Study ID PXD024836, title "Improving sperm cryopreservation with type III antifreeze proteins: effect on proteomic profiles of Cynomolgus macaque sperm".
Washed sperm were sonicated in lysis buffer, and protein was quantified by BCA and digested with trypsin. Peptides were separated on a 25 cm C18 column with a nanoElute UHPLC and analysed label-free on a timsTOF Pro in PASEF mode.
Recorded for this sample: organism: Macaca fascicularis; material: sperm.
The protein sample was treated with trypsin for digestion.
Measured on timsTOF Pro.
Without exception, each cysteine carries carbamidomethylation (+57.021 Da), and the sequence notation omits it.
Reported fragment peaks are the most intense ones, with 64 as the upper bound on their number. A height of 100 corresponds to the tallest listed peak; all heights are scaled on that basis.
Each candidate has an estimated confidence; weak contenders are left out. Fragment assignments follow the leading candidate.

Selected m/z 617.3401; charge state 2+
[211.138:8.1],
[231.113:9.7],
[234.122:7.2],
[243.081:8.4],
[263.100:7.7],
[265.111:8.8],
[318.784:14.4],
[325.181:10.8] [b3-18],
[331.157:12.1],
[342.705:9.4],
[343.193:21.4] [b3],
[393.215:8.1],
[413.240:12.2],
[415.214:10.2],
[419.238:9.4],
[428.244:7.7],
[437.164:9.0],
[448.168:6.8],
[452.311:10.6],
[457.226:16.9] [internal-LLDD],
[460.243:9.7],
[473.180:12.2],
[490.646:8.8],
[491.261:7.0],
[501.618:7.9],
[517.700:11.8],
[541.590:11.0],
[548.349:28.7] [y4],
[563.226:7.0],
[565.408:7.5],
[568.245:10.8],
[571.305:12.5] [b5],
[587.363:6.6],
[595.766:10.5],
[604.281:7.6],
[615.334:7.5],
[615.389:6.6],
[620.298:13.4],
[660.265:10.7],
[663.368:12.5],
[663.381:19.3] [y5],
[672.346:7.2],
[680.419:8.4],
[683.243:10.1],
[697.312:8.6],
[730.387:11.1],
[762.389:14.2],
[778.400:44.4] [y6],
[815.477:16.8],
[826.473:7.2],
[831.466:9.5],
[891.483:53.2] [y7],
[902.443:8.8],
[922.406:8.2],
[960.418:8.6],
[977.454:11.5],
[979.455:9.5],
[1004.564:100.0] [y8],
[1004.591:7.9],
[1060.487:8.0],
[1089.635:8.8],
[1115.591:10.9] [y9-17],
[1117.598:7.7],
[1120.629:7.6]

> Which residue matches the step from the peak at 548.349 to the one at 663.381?
Gap of 115.032 observed, consistent with residue mass 115.027 for aspartate (D).

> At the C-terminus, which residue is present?
Arginine, symbol R.

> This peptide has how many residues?
The peptide has 10 residues.

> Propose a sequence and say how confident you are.
TQLLDDIFIR
How sure: almost certain, 99%